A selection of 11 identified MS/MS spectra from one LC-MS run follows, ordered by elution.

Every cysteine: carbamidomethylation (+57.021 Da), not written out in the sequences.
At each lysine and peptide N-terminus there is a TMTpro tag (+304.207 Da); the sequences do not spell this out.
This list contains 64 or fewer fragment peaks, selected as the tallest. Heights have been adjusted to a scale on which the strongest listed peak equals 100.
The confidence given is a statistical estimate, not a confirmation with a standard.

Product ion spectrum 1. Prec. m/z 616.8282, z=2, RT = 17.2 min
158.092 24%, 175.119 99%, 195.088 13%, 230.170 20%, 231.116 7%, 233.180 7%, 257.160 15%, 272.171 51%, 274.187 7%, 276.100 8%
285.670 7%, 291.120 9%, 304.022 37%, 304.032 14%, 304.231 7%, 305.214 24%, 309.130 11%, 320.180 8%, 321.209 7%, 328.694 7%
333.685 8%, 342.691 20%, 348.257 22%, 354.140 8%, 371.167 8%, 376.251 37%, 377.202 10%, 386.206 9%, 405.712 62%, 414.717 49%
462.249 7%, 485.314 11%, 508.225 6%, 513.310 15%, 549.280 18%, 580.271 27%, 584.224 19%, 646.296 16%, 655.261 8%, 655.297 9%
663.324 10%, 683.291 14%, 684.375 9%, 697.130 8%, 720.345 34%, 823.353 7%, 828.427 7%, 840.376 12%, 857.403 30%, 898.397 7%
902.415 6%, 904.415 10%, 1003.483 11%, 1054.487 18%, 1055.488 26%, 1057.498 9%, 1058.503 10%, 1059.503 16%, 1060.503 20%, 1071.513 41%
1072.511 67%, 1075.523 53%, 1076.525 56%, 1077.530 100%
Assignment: AHGNSGMVR, probability 99%
Monoisotopic mass: 1231.6416 Da
Share of listed intensity explained: 43%
Bonds covered: 8 of 8
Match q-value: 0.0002
Marked peaks: y(1) 175.119, y(2) 274.187, y(4) 462.249, y(5) 549.280, y(6) 663.324, y(7) 720.345, y(8) 857.403, b(1) 376.251, b(2) 513.310, b(4) 684.375, b(4)^2 342.691, b(5)^2 386.206, b(6) 828.427, b(6)^2 414.717, y(1)-NH3 158.092, y(2)-NH3 257.160, y(6)-NH3 646.296, y(8)-NH3 840.376, b(4)-H2O^2 333.685, b(5)-H2O^2 377.202, b(6)-H2O^2 405.712, a(1) 348.257, a(2) 485.314, int(SGM) 276.100, int(HGN) 309.130, intact tag 305.214

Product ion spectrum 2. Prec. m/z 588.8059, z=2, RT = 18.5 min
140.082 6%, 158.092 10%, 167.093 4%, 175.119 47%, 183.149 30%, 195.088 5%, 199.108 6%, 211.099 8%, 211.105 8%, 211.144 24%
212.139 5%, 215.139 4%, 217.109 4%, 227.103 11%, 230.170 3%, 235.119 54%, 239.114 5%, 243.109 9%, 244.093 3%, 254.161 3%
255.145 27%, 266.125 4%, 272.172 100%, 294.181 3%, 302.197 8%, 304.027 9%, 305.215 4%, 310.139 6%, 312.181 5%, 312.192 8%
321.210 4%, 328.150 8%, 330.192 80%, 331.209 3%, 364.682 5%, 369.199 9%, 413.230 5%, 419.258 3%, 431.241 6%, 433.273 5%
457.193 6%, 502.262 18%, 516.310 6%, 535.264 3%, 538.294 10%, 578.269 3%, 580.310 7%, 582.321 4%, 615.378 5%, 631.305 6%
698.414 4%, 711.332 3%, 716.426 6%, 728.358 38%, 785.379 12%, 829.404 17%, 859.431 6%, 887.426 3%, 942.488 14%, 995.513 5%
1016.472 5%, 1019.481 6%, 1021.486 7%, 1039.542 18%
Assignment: NYPEGHR, probability 90%
Monoisotopic mass: 1175.6008 Da
Share of listed intensity explained: 11%
Bonds covered: 5 of 6
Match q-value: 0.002
Marked peaks: y(1) 175.119, y(2) 312.181, y(3) 369.199, b(1) 419.258, b(2) 582.321, y(1)-NH3 158.092, y(5)-NH3 578.269, intact tag 305.215

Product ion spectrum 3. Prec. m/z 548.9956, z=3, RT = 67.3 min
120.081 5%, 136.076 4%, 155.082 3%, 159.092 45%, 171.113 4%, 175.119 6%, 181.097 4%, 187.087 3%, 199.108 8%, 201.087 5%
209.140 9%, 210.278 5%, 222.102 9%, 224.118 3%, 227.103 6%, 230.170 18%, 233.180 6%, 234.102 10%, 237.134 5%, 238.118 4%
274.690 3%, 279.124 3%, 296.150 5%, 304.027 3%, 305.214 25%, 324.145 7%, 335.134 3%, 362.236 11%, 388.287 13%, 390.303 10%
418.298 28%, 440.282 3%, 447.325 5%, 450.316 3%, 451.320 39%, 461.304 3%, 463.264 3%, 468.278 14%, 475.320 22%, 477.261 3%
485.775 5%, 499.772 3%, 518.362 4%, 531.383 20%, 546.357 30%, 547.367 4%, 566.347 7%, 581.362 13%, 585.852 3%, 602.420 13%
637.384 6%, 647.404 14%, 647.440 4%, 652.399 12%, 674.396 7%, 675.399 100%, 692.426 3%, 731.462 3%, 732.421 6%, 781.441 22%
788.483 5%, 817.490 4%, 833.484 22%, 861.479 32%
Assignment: GLAEWHVPK, probability 99%
Monoisotopic mass: 1643.9645 Da
Share of listed intensity explained: 55%
Bonds covered: 8 of 8
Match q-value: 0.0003
Marked peaks: y(1) 451.320, y(2)^2 274.690, y(3) 647.440, b(1) 362.236, b(2) 475.320, b(3) 546.357, b(4) 675.399, b(5) 861.479, b(6)^2 499.772, a(2) 447.325, a(3) 518.362, a(4) 647.404, a(5) 833.484, int(AE) 201.087, int(HV-CO) 209.140, int(HV) 237.134, int(WH-CO) 296.150, int(WH) 324.145, imm. W 159.092, intact tag 305.214

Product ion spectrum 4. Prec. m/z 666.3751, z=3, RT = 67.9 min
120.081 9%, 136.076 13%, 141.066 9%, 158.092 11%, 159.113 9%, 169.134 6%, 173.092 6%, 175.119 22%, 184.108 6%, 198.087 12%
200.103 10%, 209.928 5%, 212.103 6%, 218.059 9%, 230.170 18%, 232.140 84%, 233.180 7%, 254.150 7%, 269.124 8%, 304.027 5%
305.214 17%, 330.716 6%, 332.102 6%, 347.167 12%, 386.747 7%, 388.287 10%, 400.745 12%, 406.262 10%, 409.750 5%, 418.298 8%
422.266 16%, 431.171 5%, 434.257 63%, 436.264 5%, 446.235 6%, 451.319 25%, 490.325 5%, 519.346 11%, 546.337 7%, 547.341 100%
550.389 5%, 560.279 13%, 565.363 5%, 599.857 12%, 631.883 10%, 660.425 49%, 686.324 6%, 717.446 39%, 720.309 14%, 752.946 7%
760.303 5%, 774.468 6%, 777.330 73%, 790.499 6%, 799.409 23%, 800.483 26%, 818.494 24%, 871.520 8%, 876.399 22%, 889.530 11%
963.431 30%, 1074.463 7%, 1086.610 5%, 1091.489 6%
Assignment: KQFADIAYNYR, probability 90%
Monoisotopic mass: 1996.1027 Da
Share of listed intensity explained: 11%
Bonds covered: 3 of 10
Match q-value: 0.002
Marked peaks: y(1) 175.119, y(5) 686.324, y(6) 799.409, b(5)^2 599.857, y(1)-NH3 158.092, imm. F 120.081, imm. Y 136.076, intact tag 305.214

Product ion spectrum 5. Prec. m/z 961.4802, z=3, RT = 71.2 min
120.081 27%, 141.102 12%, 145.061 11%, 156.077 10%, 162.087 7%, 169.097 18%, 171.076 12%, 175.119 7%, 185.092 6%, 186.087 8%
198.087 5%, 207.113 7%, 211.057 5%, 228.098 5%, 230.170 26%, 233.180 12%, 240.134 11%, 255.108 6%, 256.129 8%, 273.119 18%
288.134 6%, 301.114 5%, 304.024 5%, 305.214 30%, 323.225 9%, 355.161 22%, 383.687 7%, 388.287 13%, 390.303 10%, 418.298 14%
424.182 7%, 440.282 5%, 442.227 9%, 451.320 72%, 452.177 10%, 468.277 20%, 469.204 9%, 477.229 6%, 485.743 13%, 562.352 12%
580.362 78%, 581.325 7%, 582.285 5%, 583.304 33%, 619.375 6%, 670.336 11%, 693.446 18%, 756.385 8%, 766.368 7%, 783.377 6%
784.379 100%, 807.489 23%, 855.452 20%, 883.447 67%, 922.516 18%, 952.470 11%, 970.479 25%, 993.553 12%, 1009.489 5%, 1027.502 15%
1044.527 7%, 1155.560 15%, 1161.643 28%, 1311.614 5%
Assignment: YDSNVSGQSSFGTSPAADNIEK, probability 99%
Monoisotopic mass: 2881.4227 Da
Share of listed intensity explained: 78%
Bonds covered: 15 of 21
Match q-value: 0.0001
Marked peaks: y(1) 451.320, y(2) 580.362, y(3) 693.446, y(4) 807.489, y(5) 922.516, y(6) 993.553, y(8) 1161.643, y(8)^2 581.325, b(1) 468.277, b(2) 583.304, b(3) 670.336, b(4) 784.379, b(5) 883.447, b(6) 970.479, b(7) 1027.502, b(8) 1155.560, y(2)-H2O 562.352, b(4)-H2O 766.368, b(6)-H2O 952.470, b(7)-H2O 1009.489, b(10)-H2O 1311.614, a(1) 440.282, a(4) 756.385, a(5) 855.452, int(PA-CO) 141.102, int(SG) 145.061, int(PA) 169.097, int(SP) 185.092, int(GQ) 186.087, int(PAA) 240.134, int(SGQ-H2O) 255.108, int(SPA) 256.129, int(SGQ) 273.119, int(ADN) 301.114, int(PAAD) 355.161, int(PAADN) 469.204, int(PAADNI) 582.285, imm. F 120.081, intact tag 305.214

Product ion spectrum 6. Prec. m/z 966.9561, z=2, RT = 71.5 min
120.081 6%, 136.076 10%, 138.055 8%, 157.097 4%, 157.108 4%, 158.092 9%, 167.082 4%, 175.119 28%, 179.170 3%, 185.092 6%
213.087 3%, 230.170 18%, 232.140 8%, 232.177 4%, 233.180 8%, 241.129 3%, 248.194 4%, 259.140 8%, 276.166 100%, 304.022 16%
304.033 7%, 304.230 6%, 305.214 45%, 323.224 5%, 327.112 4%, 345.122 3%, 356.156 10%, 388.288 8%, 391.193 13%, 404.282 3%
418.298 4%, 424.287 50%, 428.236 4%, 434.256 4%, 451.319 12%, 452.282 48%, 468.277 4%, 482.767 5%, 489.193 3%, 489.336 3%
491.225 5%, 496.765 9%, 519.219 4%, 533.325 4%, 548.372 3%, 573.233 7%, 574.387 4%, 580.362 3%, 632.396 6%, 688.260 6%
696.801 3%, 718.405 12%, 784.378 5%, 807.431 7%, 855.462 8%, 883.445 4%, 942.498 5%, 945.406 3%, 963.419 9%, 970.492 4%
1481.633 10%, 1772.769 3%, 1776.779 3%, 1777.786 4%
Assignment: FPSGNYPSCLDDTR, probability 90%
Monoisotopic mass: 1931.9008 Da
Share of listed intensity explained: 65%
Bonds covered: 6 of 13
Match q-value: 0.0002
Marked peaks: y(1) 175.119, y(2) 276.166, y(3) 391.193, y(8) 963.419, y(13) 1481.633, b(1) 452.282, b(5) 807.431, b(6) 970.492, y(1)-H2O 157.108, y(1)-NH3 158.092, y(2)-NH3 259.140, y(4)-NH3 489.193, y(8)-H2O 945.406, a(1) 424.287, a(6) 942.498, int(PS-CO) 157.097, int(PS-H2O) 167.082, int(PS) 185.092, int(PSC-H2O) 327.112, int(PSC) 345.122, int(PSGN) 356.156, int(PSGNY) 519.219, int(PSCLD) 573.233, int(PSCLDD) 688.260, imm. F 120.081, imm. Y 136.076, intact tag 305.214

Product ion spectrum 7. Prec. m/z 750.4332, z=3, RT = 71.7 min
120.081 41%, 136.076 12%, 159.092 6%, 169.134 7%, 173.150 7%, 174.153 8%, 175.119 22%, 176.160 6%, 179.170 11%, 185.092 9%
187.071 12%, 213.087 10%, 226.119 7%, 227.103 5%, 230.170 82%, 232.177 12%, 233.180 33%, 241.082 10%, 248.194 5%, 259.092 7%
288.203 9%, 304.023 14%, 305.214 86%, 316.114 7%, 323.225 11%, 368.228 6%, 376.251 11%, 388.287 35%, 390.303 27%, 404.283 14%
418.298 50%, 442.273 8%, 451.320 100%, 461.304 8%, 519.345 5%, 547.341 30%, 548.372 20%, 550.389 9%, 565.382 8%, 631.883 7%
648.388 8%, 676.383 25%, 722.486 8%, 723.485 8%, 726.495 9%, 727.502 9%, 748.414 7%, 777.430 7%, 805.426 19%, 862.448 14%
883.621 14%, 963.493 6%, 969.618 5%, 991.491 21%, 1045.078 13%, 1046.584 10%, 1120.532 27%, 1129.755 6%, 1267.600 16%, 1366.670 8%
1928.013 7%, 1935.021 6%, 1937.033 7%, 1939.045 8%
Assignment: LEEEGEEFVKK, probability 99%
Monoisotopic mass: 2248.2772 Da
Share of listed intensity explained: 53%
Bonds covered: 10 of 10
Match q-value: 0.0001
Marked peaks: y(1) 451.320, y(2) 883.621, y(4) 1129.755, y(4)^2 565.382, b(1) 418.298, b(2) 547.341, b(3) 676.383, b(4) 805.426, b(5) 862.448, b(6) 991.491, b(7) 1120.532, b(8) 1267.600, b(9) 1366.670, a(1) 390.303, a(2) 519.345, a(3) 648.388, a(4) 777.430, a(6) 963.493, int(EG) 187.071, int(EE-H2O) 241.082, int(EE) 259.092, int(EEG) 316.114, imm. F 120.081, intact tag 305.214

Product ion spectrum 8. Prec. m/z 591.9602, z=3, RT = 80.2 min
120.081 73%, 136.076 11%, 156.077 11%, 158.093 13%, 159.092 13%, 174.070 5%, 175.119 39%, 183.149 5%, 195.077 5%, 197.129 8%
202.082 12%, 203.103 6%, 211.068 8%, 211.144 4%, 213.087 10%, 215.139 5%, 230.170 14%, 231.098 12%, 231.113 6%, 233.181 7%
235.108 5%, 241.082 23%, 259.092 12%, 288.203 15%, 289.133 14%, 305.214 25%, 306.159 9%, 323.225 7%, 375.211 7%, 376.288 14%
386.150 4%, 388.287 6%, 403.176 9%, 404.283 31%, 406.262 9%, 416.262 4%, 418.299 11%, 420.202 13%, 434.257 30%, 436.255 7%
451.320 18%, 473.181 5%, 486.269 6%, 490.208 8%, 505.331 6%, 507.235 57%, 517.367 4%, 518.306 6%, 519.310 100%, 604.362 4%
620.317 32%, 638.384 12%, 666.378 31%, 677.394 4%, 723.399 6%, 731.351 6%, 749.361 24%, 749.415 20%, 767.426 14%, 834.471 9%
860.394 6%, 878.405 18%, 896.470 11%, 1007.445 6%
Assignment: VDFTEEEISNMR, probability 99%
Monoisotopic mass: 1772.8576 Da
Share of listed intensity explained: 71%
Bonds covered: 11 of 11
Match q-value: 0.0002
Marked peaks: y(1) 175.119, y(2) 306.159, y(3) 420.202, y(4) 507.235, y(5) 620.317, y(6) 749.361, y(7) 878.405, y(8) 1007.445, b(1) 404.283, b(2) 519.310, b(3) 666.378, b(4) 767.426, b(5) 896.470, y(1)-NH3 158.093, y(2)-NH3 289.133, y(3)-NH3 403.176, y(4)-NH3 490.208, y(6)-H2O 731.351, y(7)-H2O 860.394, b(4)-H2O 749.415, a(1) 376.288, a(3) 638.384, int(SN) 202.082, int(TE-CO) 203.103, int(TE-H2O) 213.087, int(TE) 231.098, int(EE-H2O) 241.082, int(EE) 259.092, imm. F 120.081, intact tag 305.214

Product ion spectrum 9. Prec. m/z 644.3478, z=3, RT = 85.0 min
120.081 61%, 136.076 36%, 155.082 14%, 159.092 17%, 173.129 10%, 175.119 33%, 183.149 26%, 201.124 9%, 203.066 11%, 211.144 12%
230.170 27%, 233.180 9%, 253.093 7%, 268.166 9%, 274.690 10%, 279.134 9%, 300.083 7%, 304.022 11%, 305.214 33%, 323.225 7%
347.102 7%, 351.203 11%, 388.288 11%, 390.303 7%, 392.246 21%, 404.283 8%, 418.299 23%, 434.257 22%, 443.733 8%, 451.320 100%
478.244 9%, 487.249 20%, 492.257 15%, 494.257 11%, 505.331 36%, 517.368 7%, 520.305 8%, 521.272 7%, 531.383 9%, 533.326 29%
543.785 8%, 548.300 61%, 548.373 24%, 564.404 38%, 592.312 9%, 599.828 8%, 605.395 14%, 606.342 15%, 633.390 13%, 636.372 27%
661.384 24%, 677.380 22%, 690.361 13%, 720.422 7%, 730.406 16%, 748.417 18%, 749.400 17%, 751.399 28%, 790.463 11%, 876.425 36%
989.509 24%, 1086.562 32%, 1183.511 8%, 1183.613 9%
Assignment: ENLSPPLGECLLER, probability 99%
Monoisotopic mass: 1930.0155 Da
Share of listed intensity explained: 33%
Bonds covered: 9 of 13
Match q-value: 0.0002
Marked peaks: y(1) 175.119, y(5) 690.361, y(7) 876.425, y(8) 989.509, y(9) 1086.562, y(9)^2 543.785, y(10) 1183.613, y(10)^2 592.312, b(1) 434.257, b(2) 548.300, b(3) 661.384, b(4) 748.417, b(4)-H2O 730.406, a(2) 520.305, a(3) 633.390, a(4) 720.422, int(PLG) 268.166, int(GEC) 347.102, int(PPLGE) 494.257, intact tag 305.214

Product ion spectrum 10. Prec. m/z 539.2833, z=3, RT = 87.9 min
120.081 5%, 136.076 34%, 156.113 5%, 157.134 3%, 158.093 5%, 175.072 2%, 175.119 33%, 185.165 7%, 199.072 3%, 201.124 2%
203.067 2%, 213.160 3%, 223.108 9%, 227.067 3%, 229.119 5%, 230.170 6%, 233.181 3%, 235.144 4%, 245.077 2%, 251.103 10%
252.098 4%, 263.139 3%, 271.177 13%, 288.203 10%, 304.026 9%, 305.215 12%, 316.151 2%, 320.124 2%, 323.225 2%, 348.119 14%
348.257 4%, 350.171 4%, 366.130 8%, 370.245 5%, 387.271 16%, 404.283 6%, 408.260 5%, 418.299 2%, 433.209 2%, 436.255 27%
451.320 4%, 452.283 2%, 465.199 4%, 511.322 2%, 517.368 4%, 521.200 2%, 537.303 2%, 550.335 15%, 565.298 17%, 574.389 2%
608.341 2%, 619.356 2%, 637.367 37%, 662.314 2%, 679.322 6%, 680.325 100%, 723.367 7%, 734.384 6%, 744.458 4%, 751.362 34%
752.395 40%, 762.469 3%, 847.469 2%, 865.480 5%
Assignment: MEDALDSYVIR, probability 99%
Monoisotopic mass: 1614.8248 Da
Share of listed intensity explained: 86%
Bonds covered: 10 of 10
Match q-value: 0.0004
Marked peaks: y(1) 175.119, y(2) 288.203, y(3) 387.271, y(4) 550.335, y(5) 637.367, y(6) 752.395, y(7) 865.480, b(1) 436.255, b(2) 565.298, b(3) 680.325, b(4) 751.362, y(1)-NH3 158.093, y(2)-NH3 271.177, y(3)-NH3 370.245, y(5)-H2O 619.356, y(6)-H2O 734.384, y(7)-H2O 847.469, b(3)-H2O 662.314, a(1) 408.260, a(2) 537.303, a(4) 723.367, int(DS-CO) 175.072, int(VI-CO) 185.165, int(LD-CO) 201.124, int(DS) 203.067, int(VI) 213.160, int(SY-CO) 223.108, int(ED-H2O) 227.067, int(LD) 229.119, int(YV-CO) 235.144, int(ED) 245.077, int(SY) 251.103, int(YV) 263.139, int(LDS) 316.151, int(DSY-H2O) 348.119, int(SYV) 350.171, int(DSY) 366.130, int(DSYV) 465.199, imm. Y 136.076, intact tag 305.215

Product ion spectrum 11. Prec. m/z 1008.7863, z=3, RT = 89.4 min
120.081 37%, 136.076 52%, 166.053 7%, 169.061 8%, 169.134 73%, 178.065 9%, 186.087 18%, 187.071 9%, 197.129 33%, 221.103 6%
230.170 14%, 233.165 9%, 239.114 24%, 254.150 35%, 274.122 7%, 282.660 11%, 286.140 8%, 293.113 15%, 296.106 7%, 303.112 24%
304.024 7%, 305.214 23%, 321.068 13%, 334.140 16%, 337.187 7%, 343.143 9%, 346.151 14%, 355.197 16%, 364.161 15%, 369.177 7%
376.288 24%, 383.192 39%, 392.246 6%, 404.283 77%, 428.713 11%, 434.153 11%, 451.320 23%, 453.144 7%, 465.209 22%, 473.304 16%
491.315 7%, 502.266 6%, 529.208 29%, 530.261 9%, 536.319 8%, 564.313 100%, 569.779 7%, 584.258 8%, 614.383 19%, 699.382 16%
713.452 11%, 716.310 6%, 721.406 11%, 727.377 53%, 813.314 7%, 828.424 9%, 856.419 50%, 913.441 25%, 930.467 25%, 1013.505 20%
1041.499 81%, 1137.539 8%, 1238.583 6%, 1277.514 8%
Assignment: VCYEGQPVGEFICCLQNHPEHM[Oxidation], probability 90%
Monoisotopic mass: 3023.3359 Da
Share of listed intensity explained: 79%
Bonds covered: 9 of 21
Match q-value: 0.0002
Marked peaks: y(1) 166.053, y(2) 303.112, y(4) 529.208, b(1) 404.283, b(2) 564.313, b(3) 727.377, b(4) 856.419, b(5) 913.441, b(6) 1041.499, y(2)-CH4SO 239.114, y(4)-CH4SO 465.209, y(6)-CH4SO 716.310, y(10)-CH4SO 1277.514, a(1) 376.288, a(2) 536.319, a(3) 699.382, a(4) 828.424, a(6) 1013.505, int(EG-H2O) 169.061, int(PV-CO) 169.134, int(GQ) 186.087, int(EG) 187.071, int(PV) 197.129, int(PVG) 254.150, int(IC) 274.122, int(VGE) 286.140, int(YE) 293.113, int(CC) 321.068, int(GEF) 334.140, int(HPE-H2O) 346.151, int(HPE) 364.161, int(PVGE) 383.192, int(ICC) 434.153, int(CYE) 453.144, int(PVGEF) 530.261, imm. F 120.081, imm. Y 136.076, intact tag 305.214

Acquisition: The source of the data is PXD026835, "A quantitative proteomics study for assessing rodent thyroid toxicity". Sampled organism(s): Rattus norvegicus. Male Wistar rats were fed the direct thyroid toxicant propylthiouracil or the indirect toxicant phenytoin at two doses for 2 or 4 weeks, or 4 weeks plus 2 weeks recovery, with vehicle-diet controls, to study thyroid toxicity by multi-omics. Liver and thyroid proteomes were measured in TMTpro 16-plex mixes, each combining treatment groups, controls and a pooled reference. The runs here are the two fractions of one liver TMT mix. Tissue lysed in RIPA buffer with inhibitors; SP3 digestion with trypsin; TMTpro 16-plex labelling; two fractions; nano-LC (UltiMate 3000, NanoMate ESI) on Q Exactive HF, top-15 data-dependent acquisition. The sample: strain: Wistar (RjHan:WI), male; material: liver; fraction: 2. The digestion used trypsin. Tandem mass spectra were obtained on Q Exactive HF by means of HCD fragmentation.